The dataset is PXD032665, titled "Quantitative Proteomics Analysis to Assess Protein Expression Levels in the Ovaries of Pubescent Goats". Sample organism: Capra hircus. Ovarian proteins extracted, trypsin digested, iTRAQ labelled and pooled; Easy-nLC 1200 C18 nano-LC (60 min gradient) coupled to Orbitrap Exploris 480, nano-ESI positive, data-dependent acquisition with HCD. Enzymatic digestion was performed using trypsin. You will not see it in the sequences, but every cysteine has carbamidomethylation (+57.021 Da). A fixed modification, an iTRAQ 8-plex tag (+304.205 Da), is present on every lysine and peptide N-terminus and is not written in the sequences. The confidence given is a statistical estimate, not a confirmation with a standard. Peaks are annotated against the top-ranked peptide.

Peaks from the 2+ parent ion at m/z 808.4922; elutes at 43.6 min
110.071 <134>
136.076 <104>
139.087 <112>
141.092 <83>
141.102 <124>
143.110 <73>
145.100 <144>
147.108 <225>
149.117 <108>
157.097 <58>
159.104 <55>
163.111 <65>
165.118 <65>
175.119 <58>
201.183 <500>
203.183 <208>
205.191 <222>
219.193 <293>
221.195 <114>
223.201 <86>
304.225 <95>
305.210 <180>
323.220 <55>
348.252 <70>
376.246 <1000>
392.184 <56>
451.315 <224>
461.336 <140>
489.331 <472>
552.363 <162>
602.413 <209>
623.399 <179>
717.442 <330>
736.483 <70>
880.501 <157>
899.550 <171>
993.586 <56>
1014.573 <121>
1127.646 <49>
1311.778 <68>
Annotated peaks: 136.08 imm. Y; 305.21 tag ion; 348.25 a_1; 376.25 b_1; 451.32 y_1; 461.34 a_2; 489.33 b_2; 552.36 y_2; 602.41 b_3; 623.40 y_3; 717.44 b_4; 736.48 y_4; 880.50 b_5; 899.55 y_5; 993.59 b_6; 1014.57 y_6; 1127.65 y_7
Peptide: AILN(deam)YIATK
Confidence: very strong, 99%
Formula: C61[13C]14H126N16[15N]2O20 | Calculated monoisotopic mass: 1614.9806 Da | Precursor neutral mass: 1614.970 Da | Order not fixed by the main ion series: none